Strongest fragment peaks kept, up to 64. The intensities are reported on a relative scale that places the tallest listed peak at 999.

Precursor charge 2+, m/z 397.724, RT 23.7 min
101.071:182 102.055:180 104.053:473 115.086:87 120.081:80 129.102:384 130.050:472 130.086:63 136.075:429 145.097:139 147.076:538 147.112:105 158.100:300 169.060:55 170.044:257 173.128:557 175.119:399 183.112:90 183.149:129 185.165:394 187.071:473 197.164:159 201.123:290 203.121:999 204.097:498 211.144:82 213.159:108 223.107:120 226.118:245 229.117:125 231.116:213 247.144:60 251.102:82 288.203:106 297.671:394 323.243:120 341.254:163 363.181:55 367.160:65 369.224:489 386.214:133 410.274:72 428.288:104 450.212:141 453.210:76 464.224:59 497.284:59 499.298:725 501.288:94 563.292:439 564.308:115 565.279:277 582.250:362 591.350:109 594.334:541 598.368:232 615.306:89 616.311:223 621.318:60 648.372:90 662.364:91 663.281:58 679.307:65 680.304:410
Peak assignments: 147.076 (y1), 204.097 (y2), 187.071 (y2-NH3), 130.050 (y1-NH3), 136.075 (Imm-Y), 101.071 (Imm-Q), 341.254 (b3), 323.243 (b3-H2O), 591.350 (b5), 428.288 (b4), 648.372 (b6), 211.144 (b2-NH3), 410.274 (b4-H2O), 367.160 (y3)
Proposed sequence: KVISYGQ 98%
Modifications: none; Bonds covered: 4 of 6; Neutral mass: 793.433 Da; Residues the ladder does not order: K1-I3

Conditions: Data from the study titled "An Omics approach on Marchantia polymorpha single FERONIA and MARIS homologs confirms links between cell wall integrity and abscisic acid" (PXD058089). This sample is of Marchantia polymorpha origin. Sample conditions: run type: fraction series; material: thallus with rhizoids; pooled conditions: Tak-1, Tak-2, Mpfer-1, Mpmri-1; extract: strong cation exchange fractionation; fraction: SCX fraction 5. Proteins were digested with trypsin. Spectra from Q Exactive Plus, fragmentation method HCD.